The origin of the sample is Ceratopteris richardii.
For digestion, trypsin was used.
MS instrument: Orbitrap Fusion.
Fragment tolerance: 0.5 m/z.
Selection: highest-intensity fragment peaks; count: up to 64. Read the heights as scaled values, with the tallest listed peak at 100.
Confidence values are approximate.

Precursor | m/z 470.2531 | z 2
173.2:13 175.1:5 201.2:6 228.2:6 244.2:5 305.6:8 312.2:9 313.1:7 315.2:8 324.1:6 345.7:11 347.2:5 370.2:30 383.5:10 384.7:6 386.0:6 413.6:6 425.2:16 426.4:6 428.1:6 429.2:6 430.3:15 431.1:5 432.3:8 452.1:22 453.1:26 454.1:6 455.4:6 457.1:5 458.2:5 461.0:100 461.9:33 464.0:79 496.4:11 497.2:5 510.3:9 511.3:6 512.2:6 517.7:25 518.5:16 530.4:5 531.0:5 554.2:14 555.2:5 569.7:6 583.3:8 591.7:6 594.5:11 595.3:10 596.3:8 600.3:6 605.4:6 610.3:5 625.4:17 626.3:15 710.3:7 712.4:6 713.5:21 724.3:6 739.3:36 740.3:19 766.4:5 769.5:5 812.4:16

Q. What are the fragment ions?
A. 175.1: y1 +R, 312.2: y2 +H, 425.2: y3 +L, 554.2: y4 +E, 625.4: y5 +A, 739.3: y6 +N, 370.2: y6++, 201.2: b2 +SL, 315.2: b3 +N, 386.0: b4 +A, 610.3: b6-H2O, 173.2: a2, 461.0: parent-H2O++, 426.4: y3 isotope, 555.2: y4 isotope, 740.3: y6 isotope

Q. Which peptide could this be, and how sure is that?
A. SLNAELHR [near certain, 99%]

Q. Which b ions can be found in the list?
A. b2, b3 and b4.

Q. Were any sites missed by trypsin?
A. Missed cleavages: none.